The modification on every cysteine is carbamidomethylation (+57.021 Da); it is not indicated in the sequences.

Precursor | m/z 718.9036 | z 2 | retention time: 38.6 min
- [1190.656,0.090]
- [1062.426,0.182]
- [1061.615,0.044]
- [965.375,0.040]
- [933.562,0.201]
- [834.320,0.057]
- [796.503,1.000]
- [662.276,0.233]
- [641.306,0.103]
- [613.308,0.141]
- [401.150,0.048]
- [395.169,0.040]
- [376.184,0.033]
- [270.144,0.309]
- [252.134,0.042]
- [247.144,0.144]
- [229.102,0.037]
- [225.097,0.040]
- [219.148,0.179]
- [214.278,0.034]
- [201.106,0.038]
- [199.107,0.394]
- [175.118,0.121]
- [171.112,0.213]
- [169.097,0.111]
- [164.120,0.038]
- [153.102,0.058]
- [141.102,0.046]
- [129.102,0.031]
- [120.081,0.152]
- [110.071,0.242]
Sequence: VFEQHPNVVVLR
How sure: 90%
PTMs: none; Calculated monoisotopic mass: 1435.7936 Da; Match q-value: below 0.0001; Order not shown by the fragments: V1-F2, P6-L11
Peak labels:
y1	175.118
y7	796.503
y8	933.562
y9	1061.615
y10	1190.656
b2	247.144
b3	376.184
b5	641.306
a2	219.148
a5	613.308
internal EQH	395.169
H immonium	110.071
F immonium	120.081

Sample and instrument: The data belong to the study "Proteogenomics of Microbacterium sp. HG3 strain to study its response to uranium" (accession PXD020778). Species of origin: Microbacterium sp. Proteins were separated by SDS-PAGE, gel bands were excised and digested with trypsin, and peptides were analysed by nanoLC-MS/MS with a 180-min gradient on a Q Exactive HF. The peptides result from digestion with trypsin. Tandem mass spectra were obtained on Q Exactive HF.